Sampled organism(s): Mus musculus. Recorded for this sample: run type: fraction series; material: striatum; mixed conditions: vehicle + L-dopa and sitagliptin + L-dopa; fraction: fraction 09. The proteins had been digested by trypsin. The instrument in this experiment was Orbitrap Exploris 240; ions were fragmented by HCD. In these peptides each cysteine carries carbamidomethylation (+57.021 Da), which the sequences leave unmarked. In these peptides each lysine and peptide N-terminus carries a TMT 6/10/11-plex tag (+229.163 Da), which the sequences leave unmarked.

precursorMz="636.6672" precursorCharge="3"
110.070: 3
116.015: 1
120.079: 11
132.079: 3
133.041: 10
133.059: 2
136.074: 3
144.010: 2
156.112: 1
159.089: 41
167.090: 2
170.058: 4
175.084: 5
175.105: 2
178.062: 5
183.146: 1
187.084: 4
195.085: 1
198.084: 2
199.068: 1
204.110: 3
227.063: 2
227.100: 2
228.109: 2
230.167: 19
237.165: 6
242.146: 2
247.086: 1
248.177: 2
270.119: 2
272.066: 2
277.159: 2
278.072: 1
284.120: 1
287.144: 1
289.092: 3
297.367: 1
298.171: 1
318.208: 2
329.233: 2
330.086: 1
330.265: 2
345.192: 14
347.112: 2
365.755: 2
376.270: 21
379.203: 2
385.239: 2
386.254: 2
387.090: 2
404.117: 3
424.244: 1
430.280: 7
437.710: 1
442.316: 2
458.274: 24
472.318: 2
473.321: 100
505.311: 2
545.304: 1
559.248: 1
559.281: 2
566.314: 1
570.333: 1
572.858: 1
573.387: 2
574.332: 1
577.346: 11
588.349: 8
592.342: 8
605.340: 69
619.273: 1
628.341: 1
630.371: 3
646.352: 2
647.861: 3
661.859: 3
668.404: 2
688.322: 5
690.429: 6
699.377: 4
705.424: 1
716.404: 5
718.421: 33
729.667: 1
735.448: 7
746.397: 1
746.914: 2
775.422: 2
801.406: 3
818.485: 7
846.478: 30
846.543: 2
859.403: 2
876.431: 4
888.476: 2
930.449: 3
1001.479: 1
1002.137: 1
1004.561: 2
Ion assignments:
y2	473.321
b3	605.340
imm. W	159.089
b4	718.421
b5	846.478
b2	458.274
y1	376.270
cleaved tag	230.167
b1	345.192
imm. F	120.079
a3	577.346
imm. C(cam)	133.041
y3	588.349
a2	430.280
a5	818.485
y2²⁺	237.165
a4	690.429
y4	716.404
y4-NH3	699.377
y5	876.431
internal CQD	404.117
internal CQ	289.092
y5-NH3	859.403
internal WC	347.112
internal IQ	242.146
y3-H2O	570.333
Call: DLFIQWCQDPK (firm)
PTMs: only the fixed ones | Monoisotopic mass: 1907.0017 Da | Mass error: -11.5 ppm | Bonds covered: 10 of 10 | Protein: Cleavage and polyadenylation specificity factor subunit 2 (Cpsf2, O35218) | Position in protein: 340-350 | Observed mass: 1906.980 Da | Stretches of unproven order: none